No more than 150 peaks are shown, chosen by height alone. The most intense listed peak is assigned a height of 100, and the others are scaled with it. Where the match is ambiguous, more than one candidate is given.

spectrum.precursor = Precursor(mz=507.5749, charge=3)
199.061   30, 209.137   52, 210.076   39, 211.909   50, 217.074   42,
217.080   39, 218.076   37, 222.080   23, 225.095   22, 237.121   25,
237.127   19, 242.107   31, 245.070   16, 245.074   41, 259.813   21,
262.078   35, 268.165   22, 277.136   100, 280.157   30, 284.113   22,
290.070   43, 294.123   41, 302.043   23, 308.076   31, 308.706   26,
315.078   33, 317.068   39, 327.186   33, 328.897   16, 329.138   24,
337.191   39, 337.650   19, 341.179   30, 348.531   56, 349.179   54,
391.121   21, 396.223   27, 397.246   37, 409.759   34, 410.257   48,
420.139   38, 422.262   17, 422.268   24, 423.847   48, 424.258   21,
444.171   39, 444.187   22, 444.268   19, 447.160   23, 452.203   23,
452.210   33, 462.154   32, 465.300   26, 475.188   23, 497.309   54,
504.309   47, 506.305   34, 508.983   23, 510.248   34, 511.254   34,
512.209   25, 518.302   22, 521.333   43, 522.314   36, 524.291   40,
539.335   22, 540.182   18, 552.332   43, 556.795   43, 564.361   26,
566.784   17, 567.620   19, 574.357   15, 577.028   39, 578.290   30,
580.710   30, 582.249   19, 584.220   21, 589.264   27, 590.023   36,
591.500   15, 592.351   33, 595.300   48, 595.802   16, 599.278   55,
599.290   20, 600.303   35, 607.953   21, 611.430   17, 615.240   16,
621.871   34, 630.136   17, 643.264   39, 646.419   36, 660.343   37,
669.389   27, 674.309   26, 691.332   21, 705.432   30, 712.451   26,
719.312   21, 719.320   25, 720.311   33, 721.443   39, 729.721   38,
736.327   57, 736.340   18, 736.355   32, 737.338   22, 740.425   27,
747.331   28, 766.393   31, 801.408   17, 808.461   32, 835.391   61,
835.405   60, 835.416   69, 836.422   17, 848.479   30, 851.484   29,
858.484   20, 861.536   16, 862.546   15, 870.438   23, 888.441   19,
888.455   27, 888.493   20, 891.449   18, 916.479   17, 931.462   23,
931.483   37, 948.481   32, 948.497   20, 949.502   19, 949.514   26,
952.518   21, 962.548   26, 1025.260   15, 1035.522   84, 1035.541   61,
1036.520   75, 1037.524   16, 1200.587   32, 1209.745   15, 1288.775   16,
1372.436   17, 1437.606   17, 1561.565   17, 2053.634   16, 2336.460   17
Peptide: DESGPSIVHRKC[+45.9877]F
Confidence: probable
Observed mass: 1519.703 Da
Marked peaks:
- 1035.522: y8+
- 1036.520: y8+ M+1
- 835.405: y6+
- 736.327: y5+
- 599.278: y4+
- 595.300: y10++
- 245.074: b2+
- 217.080: a2+
- 315.078: y2+
- 948.481: y7+
- 719.320: y5-NH3+
- 931.462: y7-NH3+
- 582.249: y4-NH3+
- 566.784: y9++
- 595.802: y10++ M+1
- 1037.524: y8+ M+2

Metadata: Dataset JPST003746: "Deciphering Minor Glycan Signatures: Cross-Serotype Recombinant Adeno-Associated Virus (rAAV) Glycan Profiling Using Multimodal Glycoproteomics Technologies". Sample conditions: organism: adeno-associated virus (recombinant vector); material: purified recombinant AAV vector preparation. Enzymatic digestion was performed using Asp-N. Acquisition was done on timsTOF fleX MALDI-2.